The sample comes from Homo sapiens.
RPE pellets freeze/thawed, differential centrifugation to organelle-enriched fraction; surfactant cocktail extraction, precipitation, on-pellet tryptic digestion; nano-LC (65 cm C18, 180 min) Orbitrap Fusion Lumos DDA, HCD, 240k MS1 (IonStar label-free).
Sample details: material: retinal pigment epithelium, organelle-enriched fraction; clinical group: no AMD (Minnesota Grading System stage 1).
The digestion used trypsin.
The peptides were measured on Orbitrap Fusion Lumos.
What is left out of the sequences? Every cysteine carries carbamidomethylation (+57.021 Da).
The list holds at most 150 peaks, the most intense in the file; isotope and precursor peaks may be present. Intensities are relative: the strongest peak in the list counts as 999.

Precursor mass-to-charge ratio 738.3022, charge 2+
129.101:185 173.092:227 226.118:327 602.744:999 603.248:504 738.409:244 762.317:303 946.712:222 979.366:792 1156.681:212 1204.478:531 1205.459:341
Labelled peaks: 762.317 y6 | 979.366 y8 | 1204.478 y10 | 602.744 y10(2+) | 173.092 a2 | 226.118 internal PQ | 603.248 y10(2+) isotope
Proposed sequence: AEAPQGCSCENPR
Probability correct: 90%
Lower-ranked matches: -
Modifications: only the fixed ones; Calculated mass: 1474.5929 Da; Matched intensity: 75%; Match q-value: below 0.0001; Protein match: Kelch domain-containing protein 7A (KLHDC7A, Q5VTJ3); Organism: Homo sapiens